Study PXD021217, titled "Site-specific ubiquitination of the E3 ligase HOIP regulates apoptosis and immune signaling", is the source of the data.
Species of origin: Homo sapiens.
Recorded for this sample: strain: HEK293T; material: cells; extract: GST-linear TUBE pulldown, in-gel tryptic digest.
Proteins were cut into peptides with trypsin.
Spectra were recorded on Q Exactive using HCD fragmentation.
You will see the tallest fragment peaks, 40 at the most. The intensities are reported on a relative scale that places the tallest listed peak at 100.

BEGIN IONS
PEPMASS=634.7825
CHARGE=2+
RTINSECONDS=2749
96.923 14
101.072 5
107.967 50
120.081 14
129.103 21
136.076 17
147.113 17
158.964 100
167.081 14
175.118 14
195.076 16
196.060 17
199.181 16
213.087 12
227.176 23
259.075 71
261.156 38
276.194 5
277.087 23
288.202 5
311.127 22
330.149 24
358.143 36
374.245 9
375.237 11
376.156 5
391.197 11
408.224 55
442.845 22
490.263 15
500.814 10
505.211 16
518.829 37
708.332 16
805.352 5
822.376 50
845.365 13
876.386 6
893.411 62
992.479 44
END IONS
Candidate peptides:
1) EM[+15.9949]VANW[+31.9898]DSLR: 0.90
PTMs: oxidation on M2 and dioxidation on W6
Chemical formula: C52H81N15O20S
Cleavages seen: 8 of 9
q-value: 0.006
Protein match: Leucine--tRNA ligase, cytoplasmic (LARS1, Q9P2J5)
Neutral mass: 1267.550 Da
Order not shown by the fragments: E1-M2
Annotation:
mz,ion
259.075,b(2)-H2O
893.411,y(7)
822.376,y(6)
992.479,y(8)
358.143,b(3)-H2O
277.087,b(2)
708.332,y(5)
490.263,y(4)
175.118,y(1)
213.087,b(2)-CH4SO
375.237,y(3)
876.386,y(7)-NH3
376.156,b(3)
288.202,y(2)
805.352,y(6)-NH3